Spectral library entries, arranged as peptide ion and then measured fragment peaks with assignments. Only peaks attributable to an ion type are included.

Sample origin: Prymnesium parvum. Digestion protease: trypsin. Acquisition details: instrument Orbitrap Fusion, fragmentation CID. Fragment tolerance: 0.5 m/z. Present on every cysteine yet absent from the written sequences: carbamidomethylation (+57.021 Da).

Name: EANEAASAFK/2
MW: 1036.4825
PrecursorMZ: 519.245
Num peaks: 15
294.22 329 y2
297.15 207 b3-18
315.14 172 b3
365.24 249 y3
419.18 192 y8(2+)
426.19 424 b4-18
452.26 999 y4
510.24 959 prec-18(2+)
523.27 350 y5
568.22 561 b6-18
594.38 731 y6
655.34 159 b7-18
723.39 153 y7
837.43 174 y8
873.46 204 b9-18
Estimated confidence: near certain, 99%

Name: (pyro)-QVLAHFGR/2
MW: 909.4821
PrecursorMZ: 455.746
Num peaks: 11
157.13 94 y1-18
232.18 481 y2
259.14 431 y4(2+)
294.18 170 y5(2+)
324.20 512 b3
379.23 999 y3
395.30 84 b4
504.32 137 a5
516.35 606 y4
532.31 353 b5
587.34 186 y5
Estimated confidence: near certain, 98%

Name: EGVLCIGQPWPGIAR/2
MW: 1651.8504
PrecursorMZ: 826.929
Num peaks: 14
513.31 521 y5
684.34 86 y12(2+)
729.35 96 b7
733.97 62 y13(2+)
796.48 999 y7
817.87 183 prec-18(2+)
840.42 108 b8-17
857.44 255 b8
924.49 150 y8
981.56 418 y9
1094.67 217 y10
1140.50 170 b10
1254.60 158 y11
1407.72 92 b13
Estimated confidence: near certain, 99%

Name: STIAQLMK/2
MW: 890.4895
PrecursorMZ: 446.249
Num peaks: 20
147.21 82 y1
161.22 124 a2
189.13 363 b2
278.20 112 y2
284.26 303 b3-18
302.19 63 b3
352.27 168 y6(2+)
391.31 59 y3
402.82 30 y7(2+)
437.32 999 prec-18(2+)
519.35 116 y4
520.31 35 y4+i
590.38 567 y5
591.36 193 y5+i
614.39 66 b6
703.49 819 y6
704.43 384 y6+i
727.38 28 b7-18
728.35 34 b7-17
745.46 83 b7
Estimated confidence: near certain, 99%